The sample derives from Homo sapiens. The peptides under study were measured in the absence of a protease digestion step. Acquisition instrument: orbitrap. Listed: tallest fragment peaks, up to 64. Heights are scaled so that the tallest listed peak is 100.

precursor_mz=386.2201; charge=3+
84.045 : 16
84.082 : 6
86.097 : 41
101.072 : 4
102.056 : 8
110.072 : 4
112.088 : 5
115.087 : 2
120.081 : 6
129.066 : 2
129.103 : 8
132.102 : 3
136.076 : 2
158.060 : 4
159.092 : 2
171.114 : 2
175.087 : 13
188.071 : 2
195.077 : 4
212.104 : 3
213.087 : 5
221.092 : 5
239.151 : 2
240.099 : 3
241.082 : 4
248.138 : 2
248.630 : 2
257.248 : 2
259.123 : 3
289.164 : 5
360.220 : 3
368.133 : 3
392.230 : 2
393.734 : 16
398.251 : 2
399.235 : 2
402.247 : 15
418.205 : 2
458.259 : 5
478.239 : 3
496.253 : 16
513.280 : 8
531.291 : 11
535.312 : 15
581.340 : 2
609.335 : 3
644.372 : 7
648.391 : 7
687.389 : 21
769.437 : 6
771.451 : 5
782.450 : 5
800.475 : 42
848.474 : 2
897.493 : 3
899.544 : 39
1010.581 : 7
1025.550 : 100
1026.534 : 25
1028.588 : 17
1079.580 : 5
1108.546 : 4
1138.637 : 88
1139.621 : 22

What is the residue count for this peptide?
The peptide is 9 residues long.

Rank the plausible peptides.
  QEVRLENRI [99%]

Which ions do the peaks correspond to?
132.10 y1, 402.25 y3, 531.29 y4, 644.37 y5, 800.48 y6, 899.54 y7, 1028.59 y8, 513.28 b4, 1025.55 b8, 392.23 y6-NH3(2+), 1010.58 y8-H2O, 240.10 b2-H2O, 241.08 b2-NH3, 496.25 b4-NH3, 248.14 b4-H2O(2+), 248.63 b4-NH3(2+), 609.34 b5-NH3, 101.07 a1, 399.24 int. RLE, 84.05 imm(E-H2O), 86.10 imm(L/I), 102.06 imm(E), 112.09 imm(R-NH3)

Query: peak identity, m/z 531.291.
The ion y4 accounts for m/z 531.291: the last 4 residues (ENRI), charge 1+.